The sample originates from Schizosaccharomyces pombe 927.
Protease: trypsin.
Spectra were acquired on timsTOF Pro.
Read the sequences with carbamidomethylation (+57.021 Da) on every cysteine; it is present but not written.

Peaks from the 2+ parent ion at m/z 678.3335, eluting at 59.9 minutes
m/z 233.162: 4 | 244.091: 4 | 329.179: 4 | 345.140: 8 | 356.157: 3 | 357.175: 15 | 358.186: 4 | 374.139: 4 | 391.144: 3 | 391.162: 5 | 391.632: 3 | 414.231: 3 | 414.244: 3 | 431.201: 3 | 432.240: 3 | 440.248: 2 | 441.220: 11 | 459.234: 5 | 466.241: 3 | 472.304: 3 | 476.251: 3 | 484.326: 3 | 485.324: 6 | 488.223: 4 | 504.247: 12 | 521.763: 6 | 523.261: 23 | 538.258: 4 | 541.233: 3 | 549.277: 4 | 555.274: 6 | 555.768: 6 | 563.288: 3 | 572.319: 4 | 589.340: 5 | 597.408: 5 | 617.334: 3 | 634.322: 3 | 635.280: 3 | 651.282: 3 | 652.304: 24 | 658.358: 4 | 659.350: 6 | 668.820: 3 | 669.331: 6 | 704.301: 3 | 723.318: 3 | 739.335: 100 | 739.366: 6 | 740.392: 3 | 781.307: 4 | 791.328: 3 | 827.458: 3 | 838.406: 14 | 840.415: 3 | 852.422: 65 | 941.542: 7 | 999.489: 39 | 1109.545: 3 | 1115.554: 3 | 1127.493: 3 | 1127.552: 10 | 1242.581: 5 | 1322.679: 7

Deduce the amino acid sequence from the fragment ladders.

Precursor: m/z 678.3335; charge: 2+; neutral mass: 1354.652 Da.

y series | from C-terminus | start H2O + H+ (19.018):
y ion 466.241: +447.223 = an unresolved gap
y ion 523.261: +57.020 = G
y ion 652.304: +129.043 = E
y ion 739.335: +87.031 = S
y ion 852.422: +113.087 = L/I
y ion 999.489: +147.067 = F
y ion 1127.552: +128.063 = Q
y ion 1242.581: +115.029 = D
From the final y ion to the full peptide (MH+): 113.08 = L/I

b series (read from the N-terminus; start 1.007, a proton):
b ion 357.175: +356.168 = an unresolved gap
b ion 504.247: +147.072 = F
b ion 617.334: +113.087 = L/I

Together the steps give LDQFLSEG<gap 447.223>, with each open stretch written as its mass. I and L are not distinguished.

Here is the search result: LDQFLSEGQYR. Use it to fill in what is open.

The gap of 447.223 is QYR, calculated 447.223.
The peptide's calculated mass is 1354.652 Da.

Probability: 0.99
Interpreted peaks:
466.241: y3
523.261: y4
652.304: y5
739.335: y6
852.422: y7
999.489: y8
1127.552: y9
1242.581: y10
357.175: b3
504.247: b4
617.334: b5
635.280: y5-NH3
1109.545: y9-H2O
555.274: y9-H2O++
555.768: y9-NH3++
329.179: a3
476.251: a4
669.331: parent-H2O++
244.091: int DQ
391.162: int DQF